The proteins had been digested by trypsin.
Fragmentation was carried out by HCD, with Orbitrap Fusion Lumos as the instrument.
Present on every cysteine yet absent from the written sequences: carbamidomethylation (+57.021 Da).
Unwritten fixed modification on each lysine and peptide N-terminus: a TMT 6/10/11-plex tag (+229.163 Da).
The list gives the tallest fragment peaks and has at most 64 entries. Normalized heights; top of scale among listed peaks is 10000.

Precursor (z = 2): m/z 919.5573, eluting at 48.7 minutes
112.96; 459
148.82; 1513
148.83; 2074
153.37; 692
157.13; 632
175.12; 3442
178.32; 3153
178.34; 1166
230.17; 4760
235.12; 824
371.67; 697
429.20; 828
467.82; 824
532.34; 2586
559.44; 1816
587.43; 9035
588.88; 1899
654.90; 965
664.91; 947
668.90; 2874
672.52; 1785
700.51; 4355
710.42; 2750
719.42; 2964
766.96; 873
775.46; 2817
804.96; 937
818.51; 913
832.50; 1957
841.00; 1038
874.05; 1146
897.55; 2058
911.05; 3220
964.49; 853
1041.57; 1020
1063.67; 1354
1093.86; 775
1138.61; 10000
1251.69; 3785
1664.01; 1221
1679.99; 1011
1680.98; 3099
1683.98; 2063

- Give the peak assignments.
  175.12,y1+ +R
775.46,y6+
1041.57,y8+ +HE
1138.61,y9+ +P
1251.69,y10+ +L
587.43,b1+ +K
700.51,b2+ +L
1063.67,b5+ +PHE
532.34,b5++
588.88,b6++ +L
668.90,b7++ +C
719.42,b8++ +T
1664.01,b10+ +LI
832.50,b10++
710.42,b8-H2O++
766.96,b9-H2O++
559.44,a1+
672.52,a2+
911.05,precursor-NH3++
235.12,int PH
230.17,tag ion

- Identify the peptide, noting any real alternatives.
  KLPHELCTLIR
Estimated confidence: high, 99%

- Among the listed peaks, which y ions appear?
  y1, y6, y8, y9 and y10.

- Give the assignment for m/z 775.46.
  The identity of the m/z 775.46 peak is y6+: the last 6 residues (LCTLIR), charge 1+.

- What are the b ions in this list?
  b1, b2, b5, b6, b7, b8 and b10.